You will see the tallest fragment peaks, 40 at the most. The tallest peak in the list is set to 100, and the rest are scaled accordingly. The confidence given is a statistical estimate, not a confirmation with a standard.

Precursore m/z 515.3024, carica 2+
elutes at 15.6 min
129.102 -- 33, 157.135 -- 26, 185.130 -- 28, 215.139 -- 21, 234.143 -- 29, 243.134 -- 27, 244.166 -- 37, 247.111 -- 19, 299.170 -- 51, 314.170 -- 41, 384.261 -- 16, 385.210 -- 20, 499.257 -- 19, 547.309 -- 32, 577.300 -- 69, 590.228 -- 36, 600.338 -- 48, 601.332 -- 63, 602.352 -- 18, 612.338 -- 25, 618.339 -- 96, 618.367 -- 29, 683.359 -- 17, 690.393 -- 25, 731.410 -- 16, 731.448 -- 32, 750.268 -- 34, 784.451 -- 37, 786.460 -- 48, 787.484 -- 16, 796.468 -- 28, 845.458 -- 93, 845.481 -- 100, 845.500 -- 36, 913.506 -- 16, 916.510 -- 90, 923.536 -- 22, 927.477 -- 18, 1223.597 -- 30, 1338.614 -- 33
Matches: {"LANLAEALKS": "confident, 99%"}
Modifications: none; Theoretical neutral mass: 1028.5866 Da; Precursor error: +3.5 ppm; Intensity explained: 43%; Bond coverage: 8 of 9; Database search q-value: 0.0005; Measured neutral mass: 1028.590 Da
Peak assignments: 845.481 (y(8)), 618.339 (y(6)), 916.510 (y(9)), 299.170 (b(3)), 600.338 (y(6)-H2O), 314.170 (int(LAE)), 547.309 (y(5)), 234.143 (y(2)), 796.468 (b(8)), 185.130 (b(2)), 157.135 (a(2)), 612.338 (b(6)), 385.210 (int(LAEA)), 683.359 (b(7))

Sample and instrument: Digestion enzyme: trypsin. Data were collected on Q Exactive HF.